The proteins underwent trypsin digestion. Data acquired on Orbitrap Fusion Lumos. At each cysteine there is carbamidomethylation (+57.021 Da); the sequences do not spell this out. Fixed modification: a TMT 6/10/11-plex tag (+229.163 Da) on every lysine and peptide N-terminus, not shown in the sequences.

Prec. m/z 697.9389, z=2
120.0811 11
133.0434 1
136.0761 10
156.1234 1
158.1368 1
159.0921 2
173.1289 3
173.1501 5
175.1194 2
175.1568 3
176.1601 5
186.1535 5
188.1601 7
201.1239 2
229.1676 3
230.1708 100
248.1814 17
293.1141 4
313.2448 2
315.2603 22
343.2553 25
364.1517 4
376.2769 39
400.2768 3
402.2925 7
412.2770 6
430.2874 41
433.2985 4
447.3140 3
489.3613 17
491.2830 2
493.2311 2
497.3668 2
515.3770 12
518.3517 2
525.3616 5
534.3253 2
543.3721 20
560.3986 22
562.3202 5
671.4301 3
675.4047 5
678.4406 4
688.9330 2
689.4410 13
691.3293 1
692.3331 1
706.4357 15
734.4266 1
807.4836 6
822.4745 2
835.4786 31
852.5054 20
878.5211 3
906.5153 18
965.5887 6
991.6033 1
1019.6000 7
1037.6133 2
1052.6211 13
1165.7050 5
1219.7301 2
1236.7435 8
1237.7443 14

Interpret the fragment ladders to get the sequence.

In neutral form, the 2+ precursor at m/z 697.9389 has a mass of 1393.863 Da.

y ladder, starting at 19.018 for water plus a proton, read from the C-terminus:
y1 376.2769: +357.2591 = K(+229.16)
y2 489.3613: +113.0844 = L/I
y3 560.3986: +71.0373 = A
y4 689.4410: +129.0424 = E
y5 852.5054: +163.0644 = Y
y6 965.5887: +113.0833 = L/I
y7 1052.6211: +87.0324 = S
MH+ minus the last y ion: 342.25 = L/I with the terminal +229.16

In the b series, reading runs from the N-terminus and begins at a proton (1.007):
b1 343.2553: +342.2480 = L/I with the terminal +229.16
b2 430.2874: +87.0321 = S
b3 543.3721: +113.0847 = L/I
b4 706.4357: +163.0636 = Y
b5 835.4786: +129.0429 = E
b6 906.5153: +71.0367 = A
b7 1019.6000: +113.0847 = L/I
Between the last b ion and the whole peptide (MH+ - H2O): 357.26 = K(+229.16)

Match = LSIYEALK, mass (calc.) = 1393.859 Da. The mass differences alone cannot distinguish L from I.

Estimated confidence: 99%
Fragment matches:
136.0761 → immonium Y
173.1289 → SI-CO internal
201.1239 → SI internal
230.1708 → whole tag
293.1141 → YE internal
315.2603 → a1
343.2553 → b1
364.1517 → YEA internal
376.2769 → y1
402.2925 → a2
412.2770 → b2-H2O
430.2874 → b2
489.3613 → y2
493.2311 → SIYE internal
515.3770 → a3
525.3616 → b3-H2O
543.3721 → b3
560.3986 → y3
671.4301 → y4-H2O
678.4406 → a4
688.9330 → prec-H2O++
689.4410 → y4
706.4357 → b4
807.4836 → a5
835.4786 → b5
852.5054 → y5
878.5211 → a6
906.5153 → b6
965.5887 → y6
991.6033 → a7
1019.6000 → b7
1052.6211 → y7